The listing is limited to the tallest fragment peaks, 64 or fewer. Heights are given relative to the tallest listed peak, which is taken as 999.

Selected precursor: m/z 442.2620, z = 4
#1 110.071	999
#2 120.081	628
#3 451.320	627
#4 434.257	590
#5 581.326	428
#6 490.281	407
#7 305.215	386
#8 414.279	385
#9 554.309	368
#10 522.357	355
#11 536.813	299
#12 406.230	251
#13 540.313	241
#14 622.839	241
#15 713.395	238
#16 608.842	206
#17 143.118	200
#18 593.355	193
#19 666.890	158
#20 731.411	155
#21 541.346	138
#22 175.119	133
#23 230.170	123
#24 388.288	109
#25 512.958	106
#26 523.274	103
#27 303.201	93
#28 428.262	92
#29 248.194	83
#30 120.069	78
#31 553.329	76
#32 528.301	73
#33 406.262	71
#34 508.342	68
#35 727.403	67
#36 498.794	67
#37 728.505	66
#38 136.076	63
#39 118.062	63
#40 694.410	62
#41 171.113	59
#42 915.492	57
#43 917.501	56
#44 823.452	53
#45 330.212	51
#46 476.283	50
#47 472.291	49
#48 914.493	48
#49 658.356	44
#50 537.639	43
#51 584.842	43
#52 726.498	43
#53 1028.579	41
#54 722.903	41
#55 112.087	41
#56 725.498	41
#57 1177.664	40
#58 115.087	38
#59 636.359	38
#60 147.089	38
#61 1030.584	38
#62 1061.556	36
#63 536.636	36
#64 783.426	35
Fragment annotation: 451.320: y1 +K(+304.21); 522.357: y2 +A; 330.212: y3(2+) +H; 472.291: y5(2+) +RQ; 536.813: y6(2+) +E; 593.355: y7(2+) +I; 666.890: y8(2+) +F; 434.257: b1 +(+304.21)-E; 581.326: b2 +F; 694.410: b3 +I; 823.452: b4 +E; 490.281: b5(2+) +R; 554.309: b6(2+) +Q; 622.839: b7(2+) +H; 658.356: b8(2+) +A; 528.301: y6-NH3(2+); 584.842: y7-NH3(2+); 406.262: a1; 553.329: a2; 110.071: H immonium; 112.087: R-NH3 immonium; 120.081: F immonium; 305.215: tag ion
Top candidate: (+304.21)-EFIERQHAK(+304.21)
How sure: confident
Mods: a TMTpro tag on the N-terminus and a TMTpro tag on K9; Calculated monoisotopic mass: 1765.0132 Da; Error: +3.2 ppm; Matched intensity: 62%; Bond coverage: 8 of 8; Species: Mus musculus; Measured neutral mass: 1765.019 Da

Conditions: Species in the dataset: Acyrthosiphon pisum and Mus musculus. Cleaved with trypsin. The data were collected using HCD fragmentation.